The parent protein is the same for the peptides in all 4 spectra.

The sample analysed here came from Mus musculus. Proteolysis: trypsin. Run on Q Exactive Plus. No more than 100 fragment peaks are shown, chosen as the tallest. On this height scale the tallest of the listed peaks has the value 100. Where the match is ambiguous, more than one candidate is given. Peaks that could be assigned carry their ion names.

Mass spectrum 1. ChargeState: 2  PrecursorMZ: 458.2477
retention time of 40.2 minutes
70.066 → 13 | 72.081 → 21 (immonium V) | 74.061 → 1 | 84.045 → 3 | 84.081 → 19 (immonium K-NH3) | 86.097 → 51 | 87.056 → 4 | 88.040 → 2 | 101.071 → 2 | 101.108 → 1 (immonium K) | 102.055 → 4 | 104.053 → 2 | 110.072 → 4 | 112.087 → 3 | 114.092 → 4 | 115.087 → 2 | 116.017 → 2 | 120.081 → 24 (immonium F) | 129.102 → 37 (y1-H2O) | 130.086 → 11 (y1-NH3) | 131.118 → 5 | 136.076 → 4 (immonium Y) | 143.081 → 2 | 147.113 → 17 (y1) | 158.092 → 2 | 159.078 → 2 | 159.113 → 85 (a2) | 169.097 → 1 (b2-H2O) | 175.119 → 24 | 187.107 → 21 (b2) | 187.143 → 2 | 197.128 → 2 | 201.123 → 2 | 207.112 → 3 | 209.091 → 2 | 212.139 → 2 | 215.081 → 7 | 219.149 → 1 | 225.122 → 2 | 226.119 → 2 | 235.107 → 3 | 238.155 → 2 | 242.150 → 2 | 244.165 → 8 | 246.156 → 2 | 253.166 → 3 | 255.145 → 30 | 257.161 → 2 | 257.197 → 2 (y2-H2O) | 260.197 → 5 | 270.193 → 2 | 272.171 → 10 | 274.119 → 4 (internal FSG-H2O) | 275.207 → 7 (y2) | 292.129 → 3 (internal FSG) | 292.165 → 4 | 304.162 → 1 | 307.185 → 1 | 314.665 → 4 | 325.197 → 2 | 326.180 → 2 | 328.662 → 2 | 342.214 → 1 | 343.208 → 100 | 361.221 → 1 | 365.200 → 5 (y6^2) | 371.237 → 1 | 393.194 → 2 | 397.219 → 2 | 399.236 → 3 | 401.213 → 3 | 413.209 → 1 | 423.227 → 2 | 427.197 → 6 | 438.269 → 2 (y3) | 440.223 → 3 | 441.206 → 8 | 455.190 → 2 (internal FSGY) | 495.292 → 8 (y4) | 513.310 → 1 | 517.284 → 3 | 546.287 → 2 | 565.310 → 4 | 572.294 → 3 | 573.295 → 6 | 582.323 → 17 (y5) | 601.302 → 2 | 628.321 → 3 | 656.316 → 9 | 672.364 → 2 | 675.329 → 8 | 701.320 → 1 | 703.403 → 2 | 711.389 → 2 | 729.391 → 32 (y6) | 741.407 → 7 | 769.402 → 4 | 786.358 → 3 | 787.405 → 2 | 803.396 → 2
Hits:
1) SVFSGYKK - 90%

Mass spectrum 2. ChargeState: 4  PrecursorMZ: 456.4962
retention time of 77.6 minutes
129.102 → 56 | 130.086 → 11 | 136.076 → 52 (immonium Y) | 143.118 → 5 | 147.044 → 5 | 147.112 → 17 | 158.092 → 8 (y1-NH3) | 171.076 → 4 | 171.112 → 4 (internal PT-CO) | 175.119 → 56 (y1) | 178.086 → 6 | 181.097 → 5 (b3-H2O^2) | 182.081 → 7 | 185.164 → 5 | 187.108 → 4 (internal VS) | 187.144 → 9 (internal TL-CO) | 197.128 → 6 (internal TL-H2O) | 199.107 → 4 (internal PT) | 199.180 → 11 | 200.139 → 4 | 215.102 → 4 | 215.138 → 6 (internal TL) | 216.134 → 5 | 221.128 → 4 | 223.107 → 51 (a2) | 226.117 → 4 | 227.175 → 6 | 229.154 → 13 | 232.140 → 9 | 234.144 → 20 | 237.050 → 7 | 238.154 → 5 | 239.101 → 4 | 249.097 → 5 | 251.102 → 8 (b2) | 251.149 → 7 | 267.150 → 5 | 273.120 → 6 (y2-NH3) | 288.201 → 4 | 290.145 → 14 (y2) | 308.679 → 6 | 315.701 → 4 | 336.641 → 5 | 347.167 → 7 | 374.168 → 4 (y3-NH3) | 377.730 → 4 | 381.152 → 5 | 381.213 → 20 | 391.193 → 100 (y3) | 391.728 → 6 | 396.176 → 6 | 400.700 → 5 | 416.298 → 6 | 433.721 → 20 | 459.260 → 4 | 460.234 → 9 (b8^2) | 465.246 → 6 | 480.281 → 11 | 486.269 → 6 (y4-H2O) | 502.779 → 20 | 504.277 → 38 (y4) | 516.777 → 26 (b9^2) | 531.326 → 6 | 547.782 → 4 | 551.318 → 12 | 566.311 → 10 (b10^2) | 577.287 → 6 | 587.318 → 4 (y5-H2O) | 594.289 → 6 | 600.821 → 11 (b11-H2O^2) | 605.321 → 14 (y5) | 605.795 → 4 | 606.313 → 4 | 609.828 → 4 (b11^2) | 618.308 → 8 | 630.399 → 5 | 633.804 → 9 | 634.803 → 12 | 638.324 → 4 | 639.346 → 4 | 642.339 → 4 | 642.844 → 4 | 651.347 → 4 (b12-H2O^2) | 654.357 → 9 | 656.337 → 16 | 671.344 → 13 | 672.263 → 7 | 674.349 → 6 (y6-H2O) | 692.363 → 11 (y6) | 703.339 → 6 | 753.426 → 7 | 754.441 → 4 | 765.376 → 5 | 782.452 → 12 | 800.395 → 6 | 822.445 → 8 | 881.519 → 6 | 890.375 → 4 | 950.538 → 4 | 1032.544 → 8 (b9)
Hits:
1) SYKGERPTLVSTLTDR - 99%

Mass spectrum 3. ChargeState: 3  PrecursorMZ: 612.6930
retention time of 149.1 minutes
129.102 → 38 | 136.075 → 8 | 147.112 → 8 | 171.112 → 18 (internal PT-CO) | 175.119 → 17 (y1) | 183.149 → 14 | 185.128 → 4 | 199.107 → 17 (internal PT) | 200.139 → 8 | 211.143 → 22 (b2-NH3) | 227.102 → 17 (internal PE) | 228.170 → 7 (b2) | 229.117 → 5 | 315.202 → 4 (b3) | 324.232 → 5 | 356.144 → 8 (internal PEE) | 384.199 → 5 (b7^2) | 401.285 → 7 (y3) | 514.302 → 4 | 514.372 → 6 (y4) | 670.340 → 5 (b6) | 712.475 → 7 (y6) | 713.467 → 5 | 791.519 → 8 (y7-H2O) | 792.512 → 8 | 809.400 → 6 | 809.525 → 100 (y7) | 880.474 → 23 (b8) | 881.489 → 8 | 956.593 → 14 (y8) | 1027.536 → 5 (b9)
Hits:
1) VKSPEEPLFPTPLLLR - 99%

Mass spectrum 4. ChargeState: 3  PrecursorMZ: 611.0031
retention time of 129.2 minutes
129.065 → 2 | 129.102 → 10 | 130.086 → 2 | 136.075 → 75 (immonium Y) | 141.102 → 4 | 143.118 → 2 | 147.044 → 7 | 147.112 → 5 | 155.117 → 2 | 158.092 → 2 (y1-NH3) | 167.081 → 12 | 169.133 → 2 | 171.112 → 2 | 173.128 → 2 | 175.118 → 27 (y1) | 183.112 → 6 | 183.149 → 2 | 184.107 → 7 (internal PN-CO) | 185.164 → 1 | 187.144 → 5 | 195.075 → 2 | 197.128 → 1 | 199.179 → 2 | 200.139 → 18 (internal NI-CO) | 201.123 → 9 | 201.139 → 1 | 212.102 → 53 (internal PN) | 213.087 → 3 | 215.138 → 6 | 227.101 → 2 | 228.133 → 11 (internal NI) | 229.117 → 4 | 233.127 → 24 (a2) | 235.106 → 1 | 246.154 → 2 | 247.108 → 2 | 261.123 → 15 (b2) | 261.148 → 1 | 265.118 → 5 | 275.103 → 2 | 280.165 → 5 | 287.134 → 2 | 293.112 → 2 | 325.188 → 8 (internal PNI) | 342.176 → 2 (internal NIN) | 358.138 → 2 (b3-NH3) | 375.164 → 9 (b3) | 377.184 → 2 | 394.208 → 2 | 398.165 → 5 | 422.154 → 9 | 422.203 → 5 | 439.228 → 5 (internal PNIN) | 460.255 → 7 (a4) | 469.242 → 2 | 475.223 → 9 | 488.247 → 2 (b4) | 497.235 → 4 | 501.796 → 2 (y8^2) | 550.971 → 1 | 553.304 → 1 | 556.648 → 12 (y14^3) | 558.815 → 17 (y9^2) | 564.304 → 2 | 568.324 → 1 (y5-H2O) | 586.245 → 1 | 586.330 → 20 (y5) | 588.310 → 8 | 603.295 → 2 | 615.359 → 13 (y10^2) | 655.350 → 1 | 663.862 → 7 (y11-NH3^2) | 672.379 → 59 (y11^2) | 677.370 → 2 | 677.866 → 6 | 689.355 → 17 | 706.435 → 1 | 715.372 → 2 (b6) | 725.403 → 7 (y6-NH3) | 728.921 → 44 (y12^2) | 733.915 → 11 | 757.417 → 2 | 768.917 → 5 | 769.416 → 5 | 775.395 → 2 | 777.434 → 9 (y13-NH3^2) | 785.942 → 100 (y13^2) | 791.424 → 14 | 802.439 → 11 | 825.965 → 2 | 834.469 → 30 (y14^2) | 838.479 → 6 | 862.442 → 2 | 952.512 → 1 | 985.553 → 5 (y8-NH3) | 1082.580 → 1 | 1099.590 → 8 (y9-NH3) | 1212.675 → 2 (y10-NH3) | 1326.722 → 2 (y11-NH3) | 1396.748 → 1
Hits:
1) YPNININFLRPSQVR - 99%

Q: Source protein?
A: [F-actin]-monooxygenase MICAL3 (Mical3, Q8CJ19).